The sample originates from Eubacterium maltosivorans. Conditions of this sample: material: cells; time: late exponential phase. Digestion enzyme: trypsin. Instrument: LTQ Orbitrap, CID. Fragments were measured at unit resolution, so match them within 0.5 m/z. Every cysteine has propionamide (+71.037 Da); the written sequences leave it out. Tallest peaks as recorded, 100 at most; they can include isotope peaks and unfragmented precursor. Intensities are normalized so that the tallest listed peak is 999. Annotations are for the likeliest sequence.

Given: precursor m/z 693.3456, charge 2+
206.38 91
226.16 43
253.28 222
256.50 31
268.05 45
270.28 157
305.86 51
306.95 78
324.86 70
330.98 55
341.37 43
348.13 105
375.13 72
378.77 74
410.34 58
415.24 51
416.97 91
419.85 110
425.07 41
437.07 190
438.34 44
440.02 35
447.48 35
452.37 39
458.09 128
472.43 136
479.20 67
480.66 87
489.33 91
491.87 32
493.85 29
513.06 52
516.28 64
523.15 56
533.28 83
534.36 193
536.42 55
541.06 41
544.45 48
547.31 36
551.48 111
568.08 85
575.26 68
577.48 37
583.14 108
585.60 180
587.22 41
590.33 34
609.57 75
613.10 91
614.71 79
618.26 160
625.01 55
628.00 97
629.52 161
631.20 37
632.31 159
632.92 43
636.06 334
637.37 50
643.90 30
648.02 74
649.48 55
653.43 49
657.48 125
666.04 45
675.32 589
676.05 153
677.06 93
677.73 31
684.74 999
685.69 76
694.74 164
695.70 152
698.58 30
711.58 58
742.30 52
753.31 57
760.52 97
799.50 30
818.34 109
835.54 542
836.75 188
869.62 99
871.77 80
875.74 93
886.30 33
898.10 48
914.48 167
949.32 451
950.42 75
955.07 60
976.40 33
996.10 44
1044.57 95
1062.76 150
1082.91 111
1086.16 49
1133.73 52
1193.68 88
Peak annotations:
precursor-H2O(2+)	684.74
y(7)	835.54
y(8)	949.32
y(11)(2+)	636.06
b(2)	253.28
b(5)-NH3	534.36
b(4)	437.07
b(8)	914.48
y(9)	1062.76
y(4)	472.43
b(5)	551.48
b(7)-NH3	760.52
y(9)-H2O	1044.57
b(11)-H2O	1193.68
b(5)-H2O	533.28
y(8) isotope	950.42
y(5)	609.57
y(10)	1133.73
Peptide: DHALNPEHPVTR
P(correct): 99%
Modifications: none
Elemental formula: C59H92N20O19
Calculated monoisotopic mass: 1384.6848 Da
Precursor mass error: -5.9 ppm
Share of listed intensity explained: 38%
Cleavages seen: 7 of 11
Protein's organism: Eubacterium maltosivorans
Precursor neutral mass: 1384.677 Da
Stretches of unproven order: P6-E7, P9-R12